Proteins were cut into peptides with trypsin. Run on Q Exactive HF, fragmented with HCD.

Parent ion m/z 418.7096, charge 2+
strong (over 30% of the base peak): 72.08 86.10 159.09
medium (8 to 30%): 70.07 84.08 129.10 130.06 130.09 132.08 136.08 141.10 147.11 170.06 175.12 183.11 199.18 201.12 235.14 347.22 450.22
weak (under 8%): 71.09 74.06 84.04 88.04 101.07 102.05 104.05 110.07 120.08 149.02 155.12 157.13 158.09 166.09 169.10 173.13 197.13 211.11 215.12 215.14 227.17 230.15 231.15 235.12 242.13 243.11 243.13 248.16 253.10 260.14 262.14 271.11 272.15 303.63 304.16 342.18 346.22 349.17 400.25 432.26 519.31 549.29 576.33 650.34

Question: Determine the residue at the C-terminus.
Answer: K, lysine.

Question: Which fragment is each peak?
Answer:
V immonium 72.08
T immonium 74.06
K-NH3 immonium 84.08
D immonium 88.04
y1-H2O 129.10
y1-NH3 130.09
y1 147.11
W immonium 159.09
a2 260.14
y2 262.14
y3 349.17
y4 450.22
y5 549.29
y6 650.34

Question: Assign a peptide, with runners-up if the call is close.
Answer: WTVTSDK
P(correct): 99%

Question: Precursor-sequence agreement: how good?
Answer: Referenced to the computed m/z of 418.7111, the error is -3.5 ppm.

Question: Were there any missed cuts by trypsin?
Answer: No, none.

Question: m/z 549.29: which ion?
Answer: m/z 549.29, ion y5, the last 5 residues (VTSDK), charge 1+.